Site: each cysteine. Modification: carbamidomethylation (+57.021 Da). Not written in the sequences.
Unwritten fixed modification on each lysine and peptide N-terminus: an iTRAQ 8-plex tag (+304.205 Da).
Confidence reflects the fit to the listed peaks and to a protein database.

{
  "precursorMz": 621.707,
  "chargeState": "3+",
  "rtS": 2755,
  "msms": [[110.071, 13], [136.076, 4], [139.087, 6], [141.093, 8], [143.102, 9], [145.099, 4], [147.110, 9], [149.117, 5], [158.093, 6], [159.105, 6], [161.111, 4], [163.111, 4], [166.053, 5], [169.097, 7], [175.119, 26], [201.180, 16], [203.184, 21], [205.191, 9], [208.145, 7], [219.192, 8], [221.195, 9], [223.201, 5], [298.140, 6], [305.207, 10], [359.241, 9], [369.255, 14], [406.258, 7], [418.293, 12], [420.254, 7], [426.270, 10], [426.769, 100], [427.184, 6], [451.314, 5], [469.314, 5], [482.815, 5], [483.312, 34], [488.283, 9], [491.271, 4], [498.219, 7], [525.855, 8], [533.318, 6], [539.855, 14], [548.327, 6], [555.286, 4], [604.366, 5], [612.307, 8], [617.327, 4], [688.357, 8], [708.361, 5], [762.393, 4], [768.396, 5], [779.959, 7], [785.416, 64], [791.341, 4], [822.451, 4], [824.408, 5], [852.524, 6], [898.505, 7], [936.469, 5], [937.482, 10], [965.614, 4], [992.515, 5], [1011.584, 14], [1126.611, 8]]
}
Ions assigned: 175.119 is y1+ +R, 359.241 is y3+ +AL, 488.283 is y4+ +E, 617.327 is y5+ +E, 688.357 is y6+ +A, 785.416 is y7+ +P, 898.505 is y8+ +I, 1011.584 is y9+ +L, 1126.611 is y10+ +D, 369.255 is b1++ +K, 852.524 is b2+ +D, 426.769 is b2++, 965.614 is b3+ +L, 483.312 is b3++, 539.855 is b4++ +I, 158.093 is y1-NH3+, 768.396 is y7-NH3+, 555.286 is y10-NH3++, 779.959 is b9-NH3++, 169.097 is int. PA, 298.140 is int. PAE, 427.184 is int. PAEE, 498.219 is int. PAEEA
Candidates:
#1 KDLIPAEEALR [99%]
Mods: only the fixed ones
Elemental formula: C69[13C]14H143N21[15N]2O24
Calculated mass: 1862.1087 Da
Explained intensity: 56%

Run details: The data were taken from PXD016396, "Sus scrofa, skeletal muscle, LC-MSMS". The sample was sourced from Sus scrofa domesticus. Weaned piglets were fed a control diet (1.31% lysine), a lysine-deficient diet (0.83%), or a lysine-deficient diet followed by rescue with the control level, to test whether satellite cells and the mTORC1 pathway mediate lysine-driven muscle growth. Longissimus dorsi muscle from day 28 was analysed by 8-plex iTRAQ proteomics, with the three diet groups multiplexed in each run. Sample details: run type: fraction series; strain: Duroc x Landrace x Large White crossbred; material: longissimus dorsi skeletal muscle; multiplexed diets: control (1.31% lysine), lysine deficiency (0.83% lysine), lysine rescue, pooled reference; fraction: 12. The protease used was trypsin. Instrument = Orbitrap Fusion; fragmentation = HCD.